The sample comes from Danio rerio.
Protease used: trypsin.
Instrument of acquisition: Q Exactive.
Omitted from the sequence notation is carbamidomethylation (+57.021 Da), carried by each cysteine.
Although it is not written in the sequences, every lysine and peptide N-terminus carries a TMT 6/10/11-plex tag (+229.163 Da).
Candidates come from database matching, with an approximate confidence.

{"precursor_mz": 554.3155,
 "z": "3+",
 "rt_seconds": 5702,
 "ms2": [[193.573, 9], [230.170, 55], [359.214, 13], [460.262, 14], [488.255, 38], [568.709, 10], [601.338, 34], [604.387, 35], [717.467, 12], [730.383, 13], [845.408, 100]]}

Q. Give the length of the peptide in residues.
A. 10 residues long.

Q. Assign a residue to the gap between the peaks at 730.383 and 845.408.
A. Gap 115.025: aspartate (D), residue mass 115.027.

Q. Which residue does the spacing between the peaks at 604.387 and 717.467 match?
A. With a residue mass of 113.084, leucine or isoleucine (L/I) matches the gap of 113.080.

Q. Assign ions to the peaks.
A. 604.387 -> y3 +KDI, 717.467 -> y4 +I, 359.214 -> b1 +E, 488.255 -> b2 +E, 601.338 -> b3 +L, 730.383 -> b4 +E, 845.408 -> b5 +D, 460.262 -> a2, 230.170 -> intact tag

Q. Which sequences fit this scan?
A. EELEDVIKDI (prob. 99%)